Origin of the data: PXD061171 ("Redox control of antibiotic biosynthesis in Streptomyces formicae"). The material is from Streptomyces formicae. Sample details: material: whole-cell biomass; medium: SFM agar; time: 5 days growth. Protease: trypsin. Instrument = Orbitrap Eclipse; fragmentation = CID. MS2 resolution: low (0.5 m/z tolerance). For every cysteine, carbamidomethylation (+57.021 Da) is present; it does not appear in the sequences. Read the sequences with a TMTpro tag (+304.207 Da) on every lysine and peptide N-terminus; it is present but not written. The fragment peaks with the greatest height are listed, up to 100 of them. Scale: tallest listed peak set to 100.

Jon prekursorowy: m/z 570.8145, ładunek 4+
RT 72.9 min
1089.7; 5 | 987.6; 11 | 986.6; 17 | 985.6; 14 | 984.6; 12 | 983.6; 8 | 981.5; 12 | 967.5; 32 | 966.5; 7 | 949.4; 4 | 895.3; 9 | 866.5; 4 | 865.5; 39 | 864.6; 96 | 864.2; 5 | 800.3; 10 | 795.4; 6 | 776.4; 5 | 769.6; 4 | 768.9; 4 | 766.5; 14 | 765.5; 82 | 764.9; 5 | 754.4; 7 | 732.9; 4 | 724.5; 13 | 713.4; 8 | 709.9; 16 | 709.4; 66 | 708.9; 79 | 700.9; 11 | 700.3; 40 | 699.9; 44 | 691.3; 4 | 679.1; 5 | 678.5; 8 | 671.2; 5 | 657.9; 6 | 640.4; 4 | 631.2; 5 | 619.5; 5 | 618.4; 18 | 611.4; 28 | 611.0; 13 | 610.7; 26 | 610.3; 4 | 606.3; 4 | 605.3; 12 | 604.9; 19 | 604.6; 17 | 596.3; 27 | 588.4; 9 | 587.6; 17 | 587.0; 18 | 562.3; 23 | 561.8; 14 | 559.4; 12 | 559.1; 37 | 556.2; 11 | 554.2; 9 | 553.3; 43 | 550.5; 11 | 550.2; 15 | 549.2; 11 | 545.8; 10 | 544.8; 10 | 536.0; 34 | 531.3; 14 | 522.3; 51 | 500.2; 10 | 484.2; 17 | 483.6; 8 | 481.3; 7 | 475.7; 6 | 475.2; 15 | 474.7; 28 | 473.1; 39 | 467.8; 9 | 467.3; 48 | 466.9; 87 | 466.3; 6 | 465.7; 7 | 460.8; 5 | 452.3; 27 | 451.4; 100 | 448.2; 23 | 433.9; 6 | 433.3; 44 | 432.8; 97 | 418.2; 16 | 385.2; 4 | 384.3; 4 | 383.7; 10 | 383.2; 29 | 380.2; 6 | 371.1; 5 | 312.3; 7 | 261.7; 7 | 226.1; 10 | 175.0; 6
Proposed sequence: EAIFVPQPGPDSDTAK [firm]
Modifications: only the fixed ones; Chemical formula: C90[13C]14H164N20[15N]4O32; Calculated mass: 2279.2295 Da; Bond coverage: 7 of 15; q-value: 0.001; Protein: Oligoribonuclease (orn, A0A291Q897); Taxon: Streptomyces formicae; Neutral mass: 2279.229 Da
Assignments: [(312.3, "y3^2"), (433.3, "y1-H2O"), (451.4, "y1"), (452.3, "y1 M+1"), (522.3, "y2"), (596.3, "y9^2"), (605.3, "y3-H2O"), (606.3, "y3-H2O M+1"), (618.4, "b3"), (619.5, "b3 M+1"), (708.9, "y11^2"), (765.5, "b4"), (766.5, "b4 M+1"), (864.6, "b5"), (865.5, "b5 M+1"), (1089.7, "b7")]